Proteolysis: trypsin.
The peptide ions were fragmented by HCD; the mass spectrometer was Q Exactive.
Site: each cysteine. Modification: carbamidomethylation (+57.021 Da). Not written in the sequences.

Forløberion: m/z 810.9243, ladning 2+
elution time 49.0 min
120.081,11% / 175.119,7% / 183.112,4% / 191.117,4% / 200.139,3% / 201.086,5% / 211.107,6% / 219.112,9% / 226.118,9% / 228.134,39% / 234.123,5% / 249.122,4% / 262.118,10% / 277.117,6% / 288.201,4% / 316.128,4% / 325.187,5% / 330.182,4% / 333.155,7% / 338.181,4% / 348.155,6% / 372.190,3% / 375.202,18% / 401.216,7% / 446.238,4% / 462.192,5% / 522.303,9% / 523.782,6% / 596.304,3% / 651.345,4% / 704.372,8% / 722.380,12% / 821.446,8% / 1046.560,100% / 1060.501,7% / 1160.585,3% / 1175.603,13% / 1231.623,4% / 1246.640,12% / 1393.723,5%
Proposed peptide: LNFAEPQVAEAIYR
Confidence in the match: confident, 99%
Elemental formula: C74H113N19O22
Explained intensity: 85%
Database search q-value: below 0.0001
Neutral mass: 1619.834 Da
Stretches of unproven order: L1-N2, P6-Q7, A11-I12
Interpreted peaks: y1 at 175.119 | y2 at 338.181 | y4 at 522.303 | y5 at 651.345 | y6 at 722.380 | y7 at 821.446 | y9 at 1046.560 | y9++ at 523.782 | y10 at 1175.603 | y11 at 1246.640 | b2 at 228.134 | b3 at 375.202 | b4 at 446.238 | y6-H2O at 704.372 | b2-NH3 at 211.107 | a2 at 200.139 | int FA-CO at 191.117 | int AE at 201.086 | int FA at 219.112 | int PQ at 226.118 | int NF-CO at 234.123 | int NF at 262.118 | int PQV at 325.187 | int NFA at 333.155 | int FAE at 348.155 | int PQVAEA at 596.304 | imm F at 120.081